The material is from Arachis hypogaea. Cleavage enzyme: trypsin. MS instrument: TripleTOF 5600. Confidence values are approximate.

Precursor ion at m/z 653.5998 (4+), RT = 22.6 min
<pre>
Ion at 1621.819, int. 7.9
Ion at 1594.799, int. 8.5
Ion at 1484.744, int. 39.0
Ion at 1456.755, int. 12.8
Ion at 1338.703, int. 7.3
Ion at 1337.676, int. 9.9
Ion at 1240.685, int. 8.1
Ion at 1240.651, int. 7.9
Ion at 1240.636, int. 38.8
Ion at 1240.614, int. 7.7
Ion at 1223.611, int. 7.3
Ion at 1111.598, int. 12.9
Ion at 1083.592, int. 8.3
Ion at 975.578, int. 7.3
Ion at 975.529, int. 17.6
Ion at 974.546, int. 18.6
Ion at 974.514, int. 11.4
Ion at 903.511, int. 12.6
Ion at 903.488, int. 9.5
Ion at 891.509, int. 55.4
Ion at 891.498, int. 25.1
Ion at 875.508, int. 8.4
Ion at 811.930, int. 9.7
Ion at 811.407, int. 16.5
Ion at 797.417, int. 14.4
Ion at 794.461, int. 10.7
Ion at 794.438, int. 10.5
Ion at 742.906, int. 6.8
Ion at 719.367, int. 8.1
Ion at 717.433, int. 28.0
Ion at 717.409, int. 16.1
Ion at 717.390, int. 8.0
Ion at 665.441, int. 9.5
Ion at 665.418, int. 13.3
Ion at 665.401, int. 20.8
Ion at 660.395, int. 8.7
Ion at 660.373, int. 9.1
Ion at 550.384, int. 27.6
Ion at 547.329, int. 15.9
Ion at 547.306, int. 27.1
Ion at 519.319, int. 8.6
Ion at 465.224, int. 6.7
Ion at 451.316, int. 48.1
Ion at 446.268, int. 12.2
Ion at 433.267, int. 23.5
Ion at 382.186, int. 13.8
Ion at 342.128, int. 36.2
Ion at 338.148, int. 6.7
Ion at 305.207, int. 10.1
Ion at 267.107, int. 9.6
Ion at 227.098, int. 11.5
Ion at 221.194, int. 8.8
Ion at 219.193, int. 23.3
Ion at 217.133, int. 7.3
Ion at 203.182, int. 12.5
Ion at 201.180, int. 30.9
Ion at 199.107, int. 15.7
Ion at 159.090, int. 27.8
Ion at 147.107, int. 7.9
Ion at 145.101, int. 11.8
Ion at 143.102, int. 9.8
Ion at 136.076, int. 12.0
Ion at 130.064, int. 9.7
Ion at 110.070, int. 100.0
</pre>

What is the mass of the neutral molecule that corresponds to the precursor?
(m/z − 1.00728) × 4 = 2610.370 Da.

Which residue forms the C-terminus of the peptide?
Lysine (K).

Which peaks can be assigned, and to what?
110.070 = Imm-H; 159.090 = Imm-W; 267.107 = HE internal; 342.128 = PED internal; 382.186 = PFH internal; 433.267 = b1; 451.316 = y1; 519.319 = a2; 547.306 = b2; 550.384 = y2; 660.395 = b3; 665.418 = y3; 717.409 = b4; 794.461 = y4; 811.407 = b11++; 891.509 = y5; 903.488 = b5; 974.546 = b6; 1083.592 = a7; 1111.598 = b7; 1223.611 = b8-NH3; 1240.636 = b8; 1337.676 = b9; 1456.755 = a10; 1484.744 = b10; 1621.819 = b11

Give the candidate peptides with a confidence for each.
(itraq8)-QNLGWAHEPFHVPEDVK(itraq8) (99%)

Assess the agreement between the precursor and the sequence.
The m/z should be 653.6024 in theory, so the error is -4.0 ppm.

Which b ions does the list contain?
b1, b2, b3, b4, b5, b6, b7, b8, b9, b10 and b11.

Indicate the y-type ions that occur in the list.
y1, y2, y3, y4 and y5.